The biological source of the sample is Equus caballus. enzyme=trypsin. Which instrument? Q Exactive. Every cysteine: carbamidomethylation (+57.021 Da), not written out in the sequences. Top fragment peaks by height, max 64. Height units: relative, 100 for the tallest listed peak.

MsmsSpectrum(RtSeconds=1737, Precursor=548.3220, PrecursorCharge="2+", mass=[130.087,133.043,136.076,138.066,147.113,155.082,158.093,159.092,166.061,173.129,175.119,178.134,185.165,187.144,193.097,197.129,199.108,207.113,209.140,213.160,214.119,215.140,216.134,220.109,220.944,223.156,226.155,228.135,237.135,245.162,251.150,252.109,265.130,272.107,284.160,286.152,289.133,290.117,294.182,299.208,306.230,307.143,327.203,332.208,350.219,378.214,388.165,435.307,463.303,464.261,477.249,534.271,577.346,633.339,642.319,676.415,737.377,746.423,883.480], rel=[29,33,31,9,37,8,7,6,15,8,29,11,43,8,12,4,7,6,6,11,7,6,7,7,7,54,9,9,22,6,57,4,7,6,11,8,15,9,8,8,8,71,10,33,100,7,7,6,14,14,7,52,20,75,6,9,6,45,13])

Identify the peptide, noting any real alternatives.
1) IVHLVGGLCK (confidence 99%)

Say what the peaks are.
350.219 b3, 633.339 y6, 307.143 y2, 251.150 int. HL, 223.156 int. HL-CO, 534.271 y5, 746.423 y7, 185.165 a2, 147.113 y1, 133.043 C(cam) immonium, 332.208 b3-H2O, 130.087 y1-NH3, 237.135 int. VH, 289.133 y2-H2O, 463.303 b4, 883.480 y8, 213.160 b2, 327.203 int. LVGG, 290.117 y2-NH3, 228.135 int. GGL, 676.415 b7, 477.249 y4, 214.119 int. VGG, 388.165 int. GGLC, 435.307 a4, 209.140 int. VH-CO

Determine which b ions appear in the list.
b2, b3, b4 and b7.